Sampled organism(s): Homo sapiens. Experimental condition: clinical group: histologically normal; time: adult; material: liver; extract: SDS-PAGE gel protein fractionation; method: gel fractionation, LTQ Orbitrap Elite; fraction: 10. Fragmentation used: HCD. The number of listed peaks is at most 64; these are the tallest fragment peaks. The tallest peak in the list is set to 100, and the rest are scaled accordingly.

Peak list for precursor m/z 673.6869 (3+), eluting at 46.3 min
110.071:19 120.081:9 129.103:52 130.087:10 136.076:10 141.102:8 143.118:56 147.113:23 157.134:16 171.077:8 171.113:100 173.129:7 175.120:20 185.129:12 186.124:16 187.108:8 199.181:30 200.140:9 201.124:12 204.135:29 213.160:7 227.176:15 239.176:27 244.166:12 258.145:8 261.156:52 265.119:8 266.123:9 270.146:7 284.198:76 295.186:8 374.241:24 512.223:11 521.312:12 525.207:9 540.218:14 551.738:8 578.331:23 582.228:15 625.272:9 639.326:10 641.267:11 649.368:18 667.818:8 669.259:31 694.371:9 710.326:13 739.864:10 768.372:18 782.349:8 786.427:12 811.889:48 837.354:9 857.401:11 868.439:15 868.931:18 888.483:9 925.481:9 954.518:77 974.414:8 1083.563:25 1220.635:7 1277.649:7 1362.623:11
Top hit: VALLSGGGSGHEPAHAGFIGKG 0.99
Calculated monoisotopic mass: 2018.0334 Da; Error: +2.7 ppm; Matched intensity: 64%; Bonds covered: 15 of 21; Order not shown by the fragments: V1-A2, G7-S9, G10-H11, P13-A14, K21-G22
Peak annotations:
110.071 19 imm(H)
120.081 9 imm(F)
129.103 52 unknown
130.087 10 unknown
136.076 10 unknown
141.102 8 unknown
143.118 56 a2
147.113 23 unknown
157.134 16 int AL-CO
171.077 8 unknown
171.113 100 b2
173.129 7 int LS-CO
175.120 20 unknown
185.129 12 int AL
186.124 16 y2-H2O
187.108 8 y2-NH3
199.181 30 int LL-CO
200.140 9 unknown
201.124 12 int LS
204.135 29 y2
213.160 7 unknown
227.176 15 int LL
239.176 27 unknown
244.166 12 unknown
258.145 8 int LSG
261.156 52 y3
265.119 8 unknown
266.123 9 int HAG
270.146 7 unknown
284.198 76 b3
295.186 8 unknown
374.241 24 y4
512.223 11 unknown
521.312 12 y5
525.207 9 unknown
540.218 14 unknown
551.738 8 unknown
578.331 23 y6
582.228 15 unknown
625.272 9 unknown
639.326 10 y13^2
641.267 11 unknown
649.368 18 y7
667.818 8 unknown
669.259 31 unknown
694.371 9 unknown
710.326 13 unknown
739.864 10 y16^2
768.372 18 y17^2
782.349 8 unknown
786.427 12 y8
811.889 48 y18^2
837.354 9 unknown
857.401 11 unknown
868.439 15 y19^2
868.931 18 unknown
888.483 9 unknown
925.481 9 unknown
954.518 77 y10
974.414 8 unknown
1083.563 25 y11
1220.635 7 unknown
1277.649 7 y13
1362.623 11 unknown